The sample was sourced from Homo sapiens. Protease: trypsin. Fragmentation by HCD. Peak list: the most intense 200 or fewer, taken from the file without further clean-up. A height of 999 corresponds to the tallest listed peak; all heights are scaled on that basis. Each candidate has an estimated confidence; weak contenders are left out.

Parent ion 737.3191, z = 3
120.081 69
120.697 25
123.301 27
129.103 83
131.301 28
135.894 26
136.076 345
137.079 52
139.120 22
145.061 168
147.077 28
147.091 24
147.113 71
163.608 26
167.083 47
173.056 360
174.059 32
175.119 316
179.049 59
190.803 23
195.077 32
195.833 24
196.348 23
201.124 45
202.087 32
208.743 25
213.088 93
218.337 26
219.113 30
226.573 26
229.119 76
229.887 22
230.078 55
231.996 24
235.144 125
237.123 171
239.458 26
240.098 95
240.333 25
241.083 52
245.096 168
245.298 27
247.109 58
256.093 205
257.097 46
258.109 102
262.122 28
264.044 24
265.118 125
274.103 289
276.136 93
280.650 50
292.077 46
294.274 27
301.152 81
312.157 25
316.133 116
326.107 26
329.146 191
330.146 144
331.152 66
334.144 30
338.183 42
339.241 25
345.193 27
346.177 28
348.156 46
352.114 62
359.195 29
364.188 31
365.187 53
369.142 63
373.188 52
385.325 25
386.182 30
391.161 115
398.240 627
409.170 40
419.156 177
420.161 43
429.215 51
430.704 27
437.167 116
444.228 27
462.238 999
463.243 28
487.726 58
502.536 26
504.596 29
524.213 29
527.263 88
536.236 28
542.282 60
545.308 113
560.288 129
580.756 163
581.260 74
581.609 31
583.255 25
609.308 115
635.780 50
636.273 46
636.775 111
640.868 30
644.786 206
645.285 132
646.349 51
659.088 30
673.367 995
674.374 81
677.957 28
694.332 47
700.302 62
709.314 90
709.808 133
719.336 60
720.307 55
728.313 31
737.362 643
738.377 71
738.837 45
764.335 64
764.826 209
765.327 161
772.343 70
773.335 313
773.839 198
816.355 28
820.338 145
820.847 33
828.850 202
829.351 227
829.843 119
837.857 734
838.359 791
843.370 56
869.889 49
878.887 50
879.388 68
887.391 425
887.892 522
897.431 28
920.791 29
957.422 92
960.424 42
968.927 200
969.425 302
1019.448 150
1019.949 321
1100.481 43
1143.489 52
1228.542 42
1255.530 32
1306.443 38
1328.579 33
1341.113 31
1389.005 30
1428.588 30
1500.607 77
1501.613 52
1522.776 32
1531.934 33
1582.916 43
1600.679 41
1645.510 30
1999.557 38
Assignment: [Carbamyl]-ETYVEQEQGENANDRNDR
Confidence: 99%
Mods: carbamylation on the N-terminus; Chemical formula: C86H132N30O39; Precursor mass error: +3.9 ppm; Intensity explained: 52%; Cleavages seen: 12 of 17; From protein: Exosome complex exonuclease RRP44 (DIS3, Q9Y2L1); Protein positions: 130-147
Peak labels:
m/z 136.08: imm Y
m/z 137.08: imm Y M+1
m/z 145.06: a1
m/z 173.06: b1
m/z 174.06: b1 M+1
m/z 175.12: y1
m/z 201.12: int. VE-CO
m/z 229.12: int. VE
m/z 230.08: int. ND
m/z 237.12: int. TY-CO
m/z 240.10: int. EQ-H2O
m/z 247.11: int. TY-H2O
m/z 256.09: b2-H2O
m/z 257.10: b2-H2O M+1
m/z 258.11: int. EQ
m/z 265.12: int. TY
m/z 274.10: b2
m/z 280.65: y4++
m/z 346.18: int. TYV-H2O
m/z 364.19: int. TYV
m/z 386.18: y3-H2O
m/z 409.17: a3
m/z 419.16: b3-H2O
m/z 420.16: b3-H2O M+1
m/z 430.70: y7++
m/z 437.17: b3
m/z 487.73: y8++
m/z 536.24: b4
m/z 542.28: y4-H2O
m/z 560.29: y4
m/z 580.76: y10++
m/z 581.26: y10++ M+1
m/z 635.78: y11-H2O++
m/z 636.27: y11-NH3++
m/z 644.79: y11++
m/z 645.29: y11++ M+1
m/z 700.30: y12-H2O++
m/z 709.31: y12++
m/z 764.34: y13-H2O++
m/z 764.83: y13-NH3++
m/z 765.33: y13-NH3++ M+1
m/z 773.34: y13++
m/z 773.84: y13++ M+1
m/z 828.85: y14-H2O++
m/z 829.35: y14-NH3++
m/z 837.86: y14++
m/z 838.36: y14++ M+1
m/z 843.37: y7-NH3
m/z 878.89: y15-NH3++
m/z 879.39: y15-NH3++ M+1
m/z 887.39: y15++
m/z 887.89: y15++ M+1
m/z 957.42: y8-NH3
m/z 968.93: y16++
m/z 969.43: y16++ M+1
m/z 1019.45: y17++
m/z 1019.95: y17++ M+1
m/z 1143.49: y10-NH3